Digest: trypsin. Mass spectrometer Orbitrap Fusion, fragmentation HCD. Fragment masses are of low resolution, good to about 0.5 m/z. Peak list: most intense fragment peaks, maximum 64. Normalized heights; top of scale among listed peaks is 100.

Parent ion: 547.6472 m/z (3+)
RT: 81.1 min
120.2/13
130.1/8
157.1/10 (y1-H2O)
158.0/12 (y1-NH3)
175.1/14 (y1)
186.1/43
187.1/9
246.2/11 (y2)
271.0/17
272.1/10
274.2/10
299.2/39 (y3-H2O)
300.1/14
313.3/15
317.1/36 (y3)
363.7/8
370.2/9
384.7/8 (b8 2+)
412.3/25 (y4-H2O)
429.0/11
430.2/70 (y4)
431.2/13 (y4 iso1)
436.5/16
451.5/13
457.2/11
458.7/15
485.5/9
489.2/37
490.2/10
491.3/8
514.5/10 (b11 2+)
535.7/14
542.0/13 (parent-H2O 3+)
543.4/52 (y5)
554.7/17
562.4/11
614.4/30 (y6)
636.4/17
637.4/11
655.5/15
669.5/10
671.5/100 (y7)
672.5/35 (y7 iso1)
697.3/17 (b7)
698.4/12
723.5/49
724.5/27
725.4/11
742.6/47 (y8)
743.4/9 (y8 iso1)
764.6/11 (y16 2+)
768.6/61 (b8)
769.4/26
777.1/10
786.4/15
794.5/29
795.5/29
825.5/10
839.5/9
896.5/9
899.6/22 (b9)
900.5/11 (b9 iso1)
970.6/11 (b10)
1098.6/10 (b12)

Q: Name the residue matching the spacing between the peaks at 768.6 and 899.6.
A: The peaks are 131.0 apart, matching methionine (M) with residue mass 131.0.

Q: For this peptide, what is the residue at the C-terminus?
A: Arginine [R].

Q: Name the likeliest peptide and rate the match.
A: LGGREIAAMAGAILAAR, 99%